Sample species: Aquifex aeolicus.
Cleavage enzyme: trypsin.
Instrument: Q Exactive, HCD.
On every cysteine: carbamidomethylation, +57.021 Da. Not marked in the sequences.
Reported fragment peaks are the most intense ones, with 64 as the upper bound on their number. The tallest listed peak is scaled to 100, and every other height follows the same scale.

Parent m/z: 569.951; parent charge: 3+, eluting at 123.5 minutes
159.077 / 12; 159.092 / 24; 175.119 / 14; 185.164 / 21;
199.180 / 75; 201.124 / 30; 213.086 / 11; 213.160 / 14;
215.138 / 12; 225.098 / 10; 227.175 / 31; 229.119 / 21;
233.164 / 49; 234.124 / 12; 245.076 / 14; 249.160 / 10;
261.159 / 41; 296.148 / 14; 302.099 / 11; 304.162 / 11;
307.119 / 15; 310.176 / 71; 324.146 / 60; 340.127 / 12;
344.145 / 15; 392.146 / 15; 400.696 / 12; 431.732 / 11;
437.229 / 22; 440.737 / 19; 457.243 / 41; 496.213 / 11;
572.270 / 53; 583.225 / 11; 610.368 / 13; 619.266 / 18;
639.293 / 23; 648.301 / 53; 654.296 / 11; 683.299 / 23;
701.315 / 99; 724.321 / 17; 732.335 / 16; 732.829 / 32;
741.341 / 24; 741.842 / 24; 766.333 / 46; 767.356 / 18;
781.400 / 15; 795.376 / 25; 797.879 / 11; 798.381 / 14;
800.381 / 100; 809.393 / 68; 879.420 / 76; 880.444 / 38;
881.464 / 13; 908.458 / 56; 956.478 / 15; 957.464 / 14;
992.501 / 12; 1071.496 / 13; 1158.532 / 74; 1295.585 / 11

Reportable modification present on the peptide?
Yes. To be listed: deamidation on N6.

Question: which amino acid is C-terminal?
K (lysine).

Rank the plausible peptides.
ILWHSN(+0.98)GVVEDFYK
Match confidence: high
Other contenders: n/a

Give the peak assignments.
y2+ +YK = 310.18, y3+ +F = 457.24, y4+ +D = 572.27, y5+ +E = 701.32, y6+ +V = 800.38, y6++ = 400.70, y8+ +GV = 956.48, y9+ +N(+0.98) = 1071.50, y10+ +S = 1158.53, y11+ +H = 1295.59, y11++ = 648.30, y12++ +W = 741.34, y13++ +L = 797.88, b2+ +IL = 227.18, b7+ = 809.39, b8+ +V = 908.46, y5-H2O+ = 683.30, y11-H2O++ = 639.29, y12-H2O++ = 732.34, y12-NH3++ = 732.83, a2+ = 199.18, a7+ = 781.40, internal-VE-CO = 201.12, internal-HS = 225.10, internal-VE = 229.12, internal-ED = 245.08, internal-WH-CO = 296.15, internal-WH = 324.15, internal-HSN(+0.98) = 340.13, internal-VED = 344.15, internal-EDF = 392.15, internal-LWH = 437.23, W immonium = 159.09, y12++ isotope = 741.84, y13++ isotope = 798.38